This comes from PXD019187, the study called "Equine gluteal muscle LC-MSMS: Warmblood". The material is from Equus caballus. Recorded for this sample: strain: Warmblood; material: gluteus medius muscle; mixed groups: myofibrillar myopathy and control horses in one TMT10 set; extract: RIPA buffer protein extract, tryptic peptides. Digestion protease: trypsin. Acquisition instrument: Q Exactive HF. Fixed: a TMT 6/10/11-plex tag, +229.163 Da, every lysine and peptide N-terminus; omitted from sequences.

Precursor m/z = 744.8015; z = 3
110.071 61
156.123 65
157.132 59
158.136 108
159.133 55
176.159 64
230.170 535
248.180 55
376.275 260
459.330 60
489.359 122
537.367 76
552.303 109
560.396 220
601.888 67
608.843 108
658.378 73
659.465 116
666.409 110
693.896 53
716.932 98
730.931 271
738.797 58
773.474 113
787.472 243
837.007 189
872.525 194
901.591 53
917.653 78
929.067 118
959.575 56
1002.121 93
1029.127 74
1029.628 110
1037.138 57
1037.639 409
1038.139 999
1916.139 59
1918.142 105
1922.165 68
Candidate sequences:
1) KKEEEELVALK (prob. 99%)
Modifications: only the fixed ones
Monoisotopic mass: 2231.3912 Da
Error: -3.8 ppm
Intensity explained: 45%
Bond coverage: 8 of 10
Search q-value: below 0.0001
Neutral mass: 2231.383 Da
Residues whose order the peaks leave open: K1-E3
Matched peaks:
230.170,tag ion
376.275,y1
489.359,y2
537.367,b3++
560.396,y3
601.888,b4++
659.465,y4
666.409,b5++
730.931,b6++
738.797,p-H2O+++
787.472,b7++
837.007,b8++
872.525,b9++
901.591,y6
929.067,b10++